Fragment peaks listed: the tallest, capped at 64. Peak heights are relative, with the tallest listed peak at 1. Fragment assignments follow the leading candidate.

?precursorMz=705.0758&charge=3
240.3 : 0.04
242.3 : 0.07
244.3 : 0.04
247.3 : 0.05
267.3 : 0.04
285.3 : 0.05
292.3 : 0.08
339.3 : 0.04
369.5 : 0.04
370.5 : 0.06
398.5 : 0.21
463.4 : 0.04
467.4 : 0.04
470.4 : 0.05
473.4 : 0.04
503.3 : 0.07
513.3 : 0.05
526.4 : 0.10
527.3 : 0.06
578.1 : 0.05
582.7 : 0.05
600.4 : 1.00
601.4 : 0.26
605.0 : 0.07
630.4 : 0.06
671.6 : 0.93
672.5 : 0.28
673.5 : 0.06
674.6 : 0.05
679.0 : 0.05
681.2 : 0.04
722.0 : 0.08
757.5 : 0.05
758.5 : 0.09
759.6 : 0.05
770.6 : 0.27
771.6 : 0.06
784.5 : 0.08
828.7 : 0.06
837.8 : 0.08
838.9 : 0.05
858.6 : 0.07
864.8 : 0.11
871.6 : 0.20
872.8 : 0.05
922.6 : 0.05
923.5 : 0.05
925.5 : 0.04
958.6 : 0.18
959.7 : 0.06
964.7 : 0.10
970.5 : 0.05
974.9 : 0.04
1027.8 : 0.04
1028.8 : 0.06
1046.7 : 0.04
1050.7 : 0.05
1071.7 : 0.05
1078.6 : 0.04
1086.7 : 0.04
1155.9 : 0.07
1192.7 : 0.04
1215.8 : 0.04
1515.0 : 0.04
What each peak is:
- y5, 503.3
- y6 +P, 600.4
- y7 +A, 671.6
- y8 +V, 770.6
- y9 +T, 871.6
- y10 +S, 958.6
- y11 +Q, 1086.7
- y16^2, 858.6
- y18^2 +VI, 964.7
- y19^2 +K, 1028.8
- b3 +GKV, 285.3
- b4 +I, 398.5
- b5 +K, 526.4
- b8 +PLQ, 864.8
- b9 +Y, 1027.8
- b10 +Q, 1155.9
- b13^2 +STV, 722.0
- b3-H2O, 267.3
- y6 isotope, 601.4
- y8 isotope, 771.6
- y9 isotope, 872.8
- y10 isotope, 959.7
Best hit: GKVIKPLQYQSTVAPGTVAR
Probability: 99%
Theoretical neutral mass: 2112.2055 Da
Explained intensity: 63%
Backbone bonds with an ion: 13 of 19
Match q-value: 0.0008
Observed mass: 2112.206 Da
Order not fixed by the main ion series: P6-Q8, G16-R20

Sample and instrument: Organism: Gallus gallus. The study uses SILAC-based quantitative proteomics to characterise the protein composition of the mitotic chromosome scaffold in chicken cells. Heavy-labelled (Arg10/Lys8) and light samples are mixed and measured together, so each run holds several conditions. Proteolysis was carried out with trypsin. Instrument = LTQ Orbitrap Velos. Fragment m/z values are accurate only to about 0.5.